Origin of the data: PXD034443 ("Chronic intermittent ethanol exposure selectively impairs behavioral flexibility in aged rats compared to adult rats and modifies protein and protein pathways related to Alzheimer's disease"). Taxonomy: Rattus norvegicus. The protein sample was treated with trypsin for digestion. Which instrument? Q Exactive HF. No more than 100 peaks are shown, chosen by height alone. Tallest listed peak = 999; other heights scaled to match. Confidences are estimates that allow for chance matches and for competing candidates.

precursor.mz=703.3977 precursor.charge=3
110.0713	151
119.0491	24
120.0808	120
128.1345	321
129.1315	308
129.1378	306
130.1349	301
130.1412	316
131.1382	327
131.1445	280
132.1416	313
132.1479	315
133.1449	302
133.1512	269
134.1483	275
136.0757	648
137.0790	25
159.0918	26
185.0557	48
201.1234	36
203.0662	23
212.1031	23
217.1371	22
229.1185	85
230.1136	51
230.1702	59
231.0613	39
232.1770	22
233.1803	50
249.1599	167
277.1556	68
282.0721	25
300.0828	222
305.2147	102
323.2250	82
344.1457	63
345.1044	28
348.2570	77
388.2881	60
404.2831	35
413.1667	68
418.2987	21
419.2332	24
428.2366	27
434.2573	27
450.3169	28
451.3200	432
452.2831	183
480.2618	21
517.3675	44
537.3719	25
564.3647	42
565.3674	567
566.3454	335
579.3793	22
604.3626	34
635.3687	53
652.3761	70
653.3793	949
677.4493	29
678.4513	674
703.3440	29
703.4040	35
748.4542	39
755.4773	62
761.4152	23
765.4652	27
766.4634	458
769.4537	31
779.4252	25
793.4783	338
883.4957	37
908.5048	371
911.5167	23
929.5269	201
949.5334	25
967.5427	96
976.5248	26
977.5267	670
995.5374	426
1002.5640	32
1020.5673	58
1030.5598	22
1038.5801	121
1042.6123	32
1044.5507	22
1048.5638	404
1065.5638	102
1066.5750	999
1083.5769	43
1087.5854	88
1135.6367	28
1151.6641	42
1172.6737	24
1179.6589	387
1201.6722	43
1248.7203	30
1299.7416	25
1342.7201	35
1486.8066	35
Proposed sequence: (tmtpro)-FILDDSALYLSDK(tmtpro) (prob. 0.99)
Monoisotopic mass: 2107.1698 Da; Intensity explained: 85%; Cleavages seen: 12 of 12; Protein match: Autophagy related 2A (Atg2a, A0A8I6A310); Location: 1164-1176; Neutral mass: 2107.171 Da; Residues the ladder does not order: none
Annotated peaks: 1066.5750 b7 | 653.3793 y3 | 678.4513 b3 | 977.5267 b6-H2O | 136.0757 immonium Y | 565.3674 b2 | 766.4634 y4 | 451.3200 y1 | 995.5374 b6 | 1048.5638 b7-H2O | 1179.6589 b8 | 908.5048 b5 | 793.4783 b4 | 566.3454 y2 | 131.1382 tag reporter | 128.1345 tag reporter | 130.1412 tag reporter | 132.1479 tag reporter | 132.1416 tag reporter | 129.1315 tag reporter | 129.1378 tag reporter | 133.1449 tag reporter | 130.1349 tag reporter | 131.1445 tag reporter | 134.1483 tag reporter | 133.1512 tag reporter | 929.5269 y5 | 452.2831 b1 | 249.1599 internal LY-CO | 1038.5801 a7 | 120.0808 immonium F | 305.2147 whole tag | 967.5427 a6 | 229.1185 internal LD | 277.1556 internal LY | 344.1457 internal LDD | 635.3687 y3-H2O | 185.0557 internal DS-H2O | 1151.6641 a8 | 231.0613 internal DD | 748.4542 y4-H2O | 201.1234 internal LS | 1342.7201 b9 | 1042.6123 y6 | 137.0790 immonium Y isotope | 537.3719 a2 | 203.0662 internal DS | 911.5167 y5-H2O